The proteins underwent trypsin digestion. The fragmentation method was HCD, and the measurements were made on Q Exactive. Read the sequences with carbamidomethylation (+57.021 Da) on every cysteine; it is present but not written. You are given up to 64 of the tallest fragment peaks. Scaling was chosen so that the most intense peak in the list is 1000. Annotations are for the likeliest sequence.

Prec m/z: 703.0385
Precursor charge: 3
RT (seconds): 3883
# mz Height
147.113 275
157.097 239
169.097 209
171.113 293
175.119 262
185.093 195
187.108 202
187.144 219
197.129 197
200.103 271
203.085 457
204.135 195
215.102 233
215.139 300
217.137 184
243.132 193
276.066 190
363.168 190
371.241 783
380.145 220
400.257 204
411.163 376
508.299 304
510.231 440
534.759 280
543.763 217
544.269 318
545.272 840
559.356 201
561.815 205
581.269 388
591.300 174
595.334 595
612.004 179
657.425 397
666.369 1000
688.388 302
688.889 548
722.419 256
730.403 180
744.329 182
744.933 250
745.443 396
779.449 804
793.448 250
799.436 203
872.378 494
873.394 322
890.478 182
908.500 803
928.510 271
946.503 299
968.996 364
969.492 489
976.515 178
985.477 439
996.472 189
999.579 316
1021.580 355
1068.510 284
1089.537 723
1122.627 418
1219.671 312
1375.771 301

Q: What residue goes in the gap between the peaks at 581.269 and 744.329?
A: Observed difference: 163.060. Matching residue: tyrosine (Y). Residue mass: 163.063.

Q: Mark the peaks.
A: 171.113 int VA, 175.119 y1, 187.144 int IT-28, 197.129 int PV, 215.139 int IT, 243.132 int LE, 363.168 int AYGA, 371.241 y3, 411.163 b4, 508.299 y4, 510.231 b5, 534.759 b11-18^2, 543.763 b11^2, 561.815 y10^2, 581.269 b6, 591.300 b12-18^2, 595.334 y5, 612.004 y17^3, 666.369 y6, 744.329 b7, 779.449 y7, 799.436 y15^2, 872.378 b9, 890.478 y8-18, 908.500 y8, 985.477 b10, 1021.580 y9, 1068.510 b11-18, 1122.627 y10

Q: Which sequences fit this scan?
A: GSEHVAYGAITLELASHPVR (high)